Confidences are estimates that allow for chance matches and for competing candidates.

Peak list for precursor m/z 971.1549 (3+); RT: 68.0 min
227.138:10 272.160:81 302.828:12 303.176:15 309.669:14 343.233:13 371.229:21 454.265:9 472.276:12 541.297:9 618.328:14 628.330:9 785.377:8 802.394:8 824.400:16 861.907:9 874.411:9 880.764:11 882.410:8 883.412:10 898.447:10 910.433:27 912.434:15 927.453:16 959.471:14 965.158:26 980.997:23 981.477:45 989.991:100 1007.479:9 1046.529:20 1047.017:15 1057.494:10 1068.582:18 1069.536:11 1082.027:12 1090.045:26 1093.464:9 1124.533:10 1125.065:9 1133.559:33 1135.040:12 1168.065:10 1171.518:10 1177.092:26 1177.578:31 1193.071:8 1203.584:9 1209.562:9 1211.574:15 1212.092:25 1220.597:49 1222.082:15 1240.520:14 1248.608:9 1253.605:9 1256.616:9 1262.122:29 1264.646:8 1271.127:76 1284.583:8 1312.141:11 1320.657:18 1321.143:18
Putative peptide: SALVTSSSSLPSFPSTLSWSRDESARR
Chance of being right: 90%
Elemental formula: C124H199N37O44; Calculated monoisotopic mass: 2910.4472 Da; Mass error: -1.5 ppm; Share of listed intensity explained: 66%; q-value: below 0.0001; Protein: ARF GTPase-activating protein GIT2 (Git2, Q9JLQ2); Protein positions: 500-526; Protein's organism: Mus musculus; Order not fixed by the main ion series: S1-L3, P11-F13, P14-R21, S24-R27
Matched peaks:
272.160,b3
309.669,y5^2+
343.233,a4
371.229,b4
454.265,b5-H2O
472.276,b5
541.297,b6-H2O
618.328,y5
628.330,b7-H2O
802.394,b9-H2O
824.400,y14^2+
959.471,y8-NH3
965.158,parent-H2O^3+
980.997,y17-H2O^2+
981.477,y17-NH3^2+
989.991,y17^2+
1046.529,y18^2+
1090.045,b21^2+
1125.065,y20-NH3^2+
1133.559,y20^2+
1168.065,y21-H2O^2+
1177.092,y21^2+
1203.584,b23-NH3^2+
1211.574,y22-H2O^2+
1212.092,b23^2+
1220.597,y22^2+
1262.122,y23-H2O^2+
1264.646,b13
1271.127,y23^2+
1312.141,y24-NH3^2+
1320.657,y24^2+

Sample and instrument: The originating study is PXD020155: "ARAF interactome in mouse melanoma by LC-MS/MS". Origin (species): Mus musculus. Sample details: strain: NRAS-mutated mouse melanoma cells; material: cultured melanoma cells; medium: HAM F-12 with 10% fetal bovine serum; extract: anti-ARAF immunoprecipitation, on-bead tryptic digest. Proteins were digested with trypsin. Note that the data were acquired on Q Exactive HF-X with HCD fragmentation.